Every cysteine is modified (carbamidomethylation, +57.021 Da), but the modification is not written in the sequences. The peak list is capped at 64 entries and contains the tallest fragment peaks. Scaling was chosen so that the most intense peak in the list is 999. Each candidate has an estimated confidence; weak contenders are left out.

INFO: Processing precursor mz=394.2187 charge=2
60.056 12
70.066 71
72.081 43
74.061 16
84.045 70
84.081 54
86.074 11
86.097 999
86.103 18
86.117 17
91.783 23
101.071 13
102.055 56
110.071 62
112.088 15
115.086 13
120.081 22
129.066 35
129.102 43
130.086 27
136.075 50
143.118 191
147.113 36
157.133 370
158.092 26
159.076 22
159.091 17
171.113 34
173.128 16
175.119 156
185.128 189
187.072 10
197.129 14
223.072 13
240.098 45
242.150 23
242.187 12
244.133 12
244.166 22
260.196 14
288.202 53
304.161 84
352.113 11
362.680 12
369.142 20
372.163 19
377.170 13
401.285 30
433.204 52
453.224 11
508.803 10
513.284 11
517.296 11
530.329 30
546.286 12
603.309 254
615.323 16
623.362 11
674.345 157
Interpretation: LAGIEER
Confidence: secure, 98%
Chemical formula: C33H58N10O12 | Precursor mass error: -0.9 ppm | Explained intensity: 74% | Backbone bonds with an ion: 6 of 6 | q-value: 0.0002 | Precursor neutral mass: 786.423 Da | Order not fixed by the main ion series: none
Assignments:
ion	m/z
immonium E-H2O	84.045
immonium L/I	86.097
internal-AG-CO	101.071
immonium E	102.055
immonium R-NH3	112.088
internal-AG	129.066
internal-GI-CO	143.118
a2	157.133
y1-NH3	158.092
internal-GI	171.113
y1	175.119
b2	185.128
b3	242.150
y2	304.161
y3	433.204
y4	546.286
y5	603.309
y6	674.345

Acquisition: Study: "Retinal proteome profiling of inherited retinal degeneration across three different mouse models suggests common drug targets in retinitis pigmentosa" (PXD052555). The sample analysed here came from Mus musculus. Sample conditions: material: retina; genotype: Pde6b rd10 homozygous; health: retinitis pigmentosa model; time: postnatal day 38; setting: dark rearing to postnatal day 28, then cyclic light rearing for 9 days; sex: male. enzyme=trypsin. Note that the data were acquired on Q Exactive with HCD fragmentation.